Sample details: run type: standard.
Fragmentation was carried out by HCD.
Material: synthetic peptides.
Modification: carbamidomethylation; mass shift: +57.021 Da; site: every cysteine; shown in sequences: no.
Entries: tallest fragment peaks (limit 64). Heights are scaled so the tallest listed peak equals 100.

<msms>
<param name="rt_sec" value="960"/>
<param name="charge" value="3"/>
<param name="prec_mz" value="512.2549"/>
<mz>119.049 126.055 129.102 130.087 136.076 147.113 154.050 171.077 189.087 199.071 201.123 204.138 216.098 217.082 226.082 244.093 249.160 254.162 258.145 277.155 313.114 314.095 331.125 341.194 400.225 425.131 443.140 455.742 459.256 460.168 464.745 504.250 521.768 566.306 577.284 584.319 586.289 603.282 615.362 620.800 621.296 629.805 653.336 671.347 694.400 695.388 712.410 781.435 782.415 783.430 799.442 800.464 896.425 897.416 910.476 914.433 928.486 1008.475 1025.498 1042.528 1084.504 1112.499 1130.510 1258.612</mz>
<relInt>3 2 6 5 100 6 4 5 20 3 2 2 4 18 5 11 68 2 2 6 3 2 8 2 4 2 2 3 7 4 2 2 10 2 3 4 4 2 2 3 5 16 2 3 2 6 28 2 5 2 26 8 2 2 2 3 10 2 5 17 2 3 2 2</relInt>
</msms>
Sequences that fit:
1. YISENESPRPSQK - 99%
Modified residues: none
Formula: C65H103N19O24
Theoretical neutral mass: 1533.7423 Da
Error: +0.3 ppm
Explained intensity: 88%
Cleavages seen: 9 of 12
Order taken from the database: Y1-I2, P10-Q12
Fragment assignments:
immonium Y	136.076
a2	249.160
y6	712.410
y7	799.442
int SE-CO	189.087
int SE	217.082
y9	1042.528
y11^2+	629.805
int EN	244.093
y8	928.486
y9^2+	521.768
int SEN	331.125
y4	459.256
y1	147.113
y1-H2O	129.102
y6-NH3	695.388
b2	277.155
y9-NH3	1025.498
int EN-H2O	226.082
y1-NH3	130.087
y7-NH3	782.415
y11-NH3^2+	621.296
int SQ	216.098
y7^2+	400.225
y10^2+	586.289
int SENE	460.168
int SEN-H2O	313.114
y10-H2O^2+	577.284
y11-H2O^2+	620.800
int SE-H2O	199.071
y8-H2O^2+	455.742
int PR	254.162
y2-NH3	258.145
y8-H2O	910.476
y6-H2O	694.400
y5	615.362
y8^2+	464.745
y7-H2O	781.435
int SPR	341.194
y11	1258.612
int PRPSQ	566.306
int IS	201.123